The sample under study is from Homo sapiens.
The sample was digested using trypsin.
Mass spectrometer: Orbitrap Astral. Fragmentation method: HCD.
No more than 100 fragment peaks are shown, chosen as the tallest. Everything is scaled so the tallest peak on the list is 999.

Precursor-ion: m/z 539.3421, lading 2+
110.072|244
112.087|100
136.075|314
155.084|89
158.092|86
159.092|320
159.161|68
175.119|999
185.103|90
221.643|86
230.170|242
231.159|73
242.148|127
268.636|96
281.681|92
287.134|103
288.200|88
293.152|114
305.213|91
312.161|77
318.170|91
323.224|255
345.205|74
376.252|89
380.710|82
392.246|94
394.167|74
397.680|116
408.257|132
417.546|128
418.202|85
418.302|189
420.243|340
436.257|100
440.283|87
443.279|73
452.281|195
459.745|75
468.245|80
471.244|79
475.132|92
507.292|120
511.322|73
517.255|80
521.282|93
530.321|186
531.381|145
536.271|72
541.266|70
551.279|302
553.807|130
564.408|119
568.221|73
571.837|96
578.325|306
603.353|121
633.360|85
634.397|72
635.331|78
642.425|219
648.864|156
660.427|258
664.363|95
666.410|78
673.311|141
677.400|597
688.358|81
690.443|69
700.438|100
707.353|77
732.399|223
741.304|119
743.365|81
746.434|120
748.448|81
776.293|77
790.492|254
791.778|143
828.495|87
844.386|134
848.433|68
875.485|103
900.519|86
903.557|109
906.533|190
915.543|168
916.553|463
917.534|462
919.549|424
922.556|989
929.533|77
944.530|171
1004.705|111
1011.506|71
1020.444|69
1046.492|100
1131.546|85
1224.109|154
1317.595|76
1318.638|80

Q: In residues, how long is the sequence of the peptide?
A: Residues: 7.

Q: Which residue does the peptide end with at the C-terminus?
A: R, that is, arginine.

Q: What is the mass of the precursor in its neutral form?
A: 1076.670 Da, obtained as 2 × (m/z − 1.00728).

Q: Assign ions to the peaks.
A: y1 175.119, y2 288.200, y6 642.425, b1 436.257, b2 507.292, b3 578.325, b4 677.400, b5 790.492, b6 903.557, y1-NH3 158.092, a1 408.257, imm R-NH3 112.087, whole tag 305.213

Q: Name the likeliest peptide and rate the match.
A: [+304.2071]-MAAVLLR, probability 0.90

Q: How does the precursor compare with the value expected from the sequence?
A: That is an error of -0.4 ppm, since the calculated m/z is 539.3423.

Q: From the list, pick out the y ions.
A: y1, y2 and y6.

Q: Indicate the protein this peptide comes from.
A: Importin-5 (IPO5, O00410), residues 61 to 67.

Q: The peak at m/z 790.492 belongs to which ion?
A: At m/z 790.492: b5, corresponding to the first 5 residues (MAAVL), charge 1+.